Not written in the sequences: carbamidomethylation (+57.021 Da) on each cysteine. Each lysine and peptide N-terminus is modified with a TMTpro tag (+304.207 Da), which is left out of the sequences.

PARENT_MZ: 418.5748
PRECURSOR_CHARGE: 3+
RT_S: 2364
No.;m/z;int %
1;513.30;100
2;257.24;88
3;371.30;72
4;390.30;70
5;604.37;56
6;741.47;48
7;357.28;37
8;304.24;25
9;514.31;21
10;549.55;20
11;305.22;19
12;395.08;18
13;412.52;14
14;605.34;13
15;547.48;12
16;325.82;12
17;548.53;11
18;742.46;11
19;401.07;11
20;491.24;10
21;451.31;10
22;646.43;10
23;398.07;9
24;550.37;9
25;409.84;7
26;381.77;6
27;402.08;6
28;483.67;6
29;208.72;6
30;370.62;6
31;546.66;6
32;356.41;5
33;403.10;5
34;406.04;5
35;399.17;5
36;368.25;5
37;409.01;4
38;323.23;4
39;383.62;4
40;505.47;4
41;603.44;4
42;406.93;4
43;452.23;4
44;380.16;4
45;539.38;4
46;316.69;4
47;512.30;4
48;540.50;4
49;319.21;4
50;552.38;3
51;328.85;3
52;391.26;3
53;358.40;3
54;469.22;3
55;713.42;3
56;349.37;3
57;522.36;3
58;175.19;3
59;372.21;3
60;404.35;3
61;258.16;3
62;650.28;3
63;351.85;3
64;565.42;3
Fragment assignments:
175.19 y1
319.21 y3
208.72 y4^2+
513.30 y5
257.24 y5^2+
650.28 y6
325.82 y6^2+
491.24 b1
604.37 b2
741.47 b3
371.30 b3^2+
713.42 a3
514.31 y5 13C
605.34 b2 13C
742.46 b3 13C
Peptide call: WIHPPSGR 99%
Mods: only the fixed ones; Molecular formula: C52[13C]7H89N15[15N]2O13; Precursor error: +1.9 ppm; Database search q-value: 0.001; Organism: Homo sapiens; Observed mass: 1252.703 Da; Order taken from the database: S6-G7

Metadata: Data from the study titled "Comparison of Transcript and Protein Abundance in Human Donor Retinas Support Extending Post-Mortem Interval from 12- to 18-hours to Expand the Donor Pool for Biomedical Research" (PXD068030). Sample origin: Homo sapiens. Sample conditions: material: retina (macular punch inferior to fovea); mixed in multiplex: post-mortem interval 12 h and 18 h, 7 donors; fraction: high pH fraction 30% acetonitrile. Proteolytic enzyme: trypsin. MS/MS on Orbitrap Eclipse, fragmentation by CID. Fragment m/z values are accurate only to about 0.5.